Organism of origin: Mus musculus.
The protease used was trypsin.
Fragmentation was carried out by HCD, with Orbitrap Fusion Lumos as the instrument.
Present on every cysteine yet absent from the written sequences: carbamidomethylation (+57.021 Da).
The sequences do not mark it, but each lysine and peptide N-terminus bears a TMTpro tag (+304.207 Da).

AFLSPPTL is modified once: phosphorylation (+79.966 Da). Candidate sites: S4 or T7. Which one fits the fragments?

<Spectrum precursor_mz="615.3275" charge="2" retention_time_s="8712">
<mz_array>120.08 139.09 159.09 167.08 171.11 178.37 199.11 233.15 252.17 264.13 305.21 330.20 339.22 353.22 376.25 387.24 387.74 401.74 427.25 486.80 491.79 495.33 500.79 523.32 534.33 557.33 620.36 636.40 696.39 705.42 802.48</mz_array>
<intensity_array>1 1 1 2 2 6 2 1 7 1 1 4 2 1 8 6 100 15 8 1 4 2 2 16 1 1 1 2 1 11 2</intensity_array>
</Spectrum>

The modified residue is S4: AFLS(+79.97)PPTL. The ions y(2) at 233.15, y(3) at 330.20 and y(4) at 427.25 fit S4 and not T7.

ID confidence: 0.99
Interpreted peaks: b(2) 523.32 | b(4)-H3PO4 705.42 | y(4) 427.25 | b(1) 376.25 | y(3) 330.20 | b(3) 636.40 | b(5)-H3PO4 802.48 | a(2) 495.33 | y(2) 233.15 | whole tag 305.21 | imm F 120.08